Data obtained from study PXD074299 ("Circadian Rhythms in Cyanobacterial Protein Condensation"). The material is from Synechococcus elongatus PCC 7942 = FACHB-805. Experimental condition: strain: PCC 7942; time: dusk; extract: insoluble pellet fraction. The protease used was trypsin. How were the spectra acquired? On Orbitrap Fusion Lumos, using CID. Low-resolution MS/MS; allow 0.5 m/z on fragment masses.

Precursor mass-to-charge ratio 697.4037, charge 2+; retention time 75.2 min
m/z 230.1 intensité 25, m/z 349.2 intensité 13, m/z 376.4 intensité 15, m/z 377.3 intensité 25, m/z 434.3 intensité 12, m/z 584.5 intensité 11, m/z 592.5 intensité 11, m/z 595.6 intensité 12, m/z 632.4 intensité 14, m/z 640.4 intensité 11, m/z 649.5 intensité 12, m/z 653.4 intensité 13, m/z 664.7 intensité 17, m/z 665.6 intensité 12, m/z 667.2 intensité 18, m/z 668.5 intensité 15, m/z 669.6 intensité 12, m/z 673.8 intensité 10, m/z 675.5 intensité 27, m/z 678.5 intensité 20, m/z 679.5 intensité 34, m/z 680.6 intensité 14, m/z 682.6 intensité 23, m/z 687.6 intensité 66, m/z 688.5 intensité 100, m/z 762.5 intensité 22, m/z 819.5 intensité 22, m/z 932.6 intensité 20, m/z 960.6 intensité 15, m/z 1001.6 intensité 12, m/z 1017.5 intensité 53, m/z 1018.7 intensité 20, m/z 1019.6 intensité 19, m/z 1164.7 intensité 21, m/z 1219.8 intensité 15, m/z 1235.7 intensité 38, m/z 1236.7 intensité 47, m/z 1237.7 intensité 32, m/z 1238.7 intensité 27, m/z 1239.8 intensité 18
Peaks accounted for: 632.4 y6; 960.6 y10; 1017.5 y11 +G; 377.3 b1 +(tmt)-F; 434.3 b2 +G; 592.5 b4 +GT; 649.5 b5 +G; 762.5 b6 +L; 819.5 b7 +G; 932.6 b8 +L; 1219.8 b11 +SIS; 1001.6 b9-H2O; 349.2 a1; 688.5 precursor-H2O²⁺; 1018.7 y11+i
ID: (tmt)-FGGTGLGLSISR (near certain, 99%)
Modified residues: a TMT 6/10/11-plex tag on the N-terminus
Explained intensity: 40%
Bonds covered: 8 of 11
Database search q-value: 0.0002
Neutral mass: 1392.793 Da
Residues the ladder does not order: G3-T4, S9-S11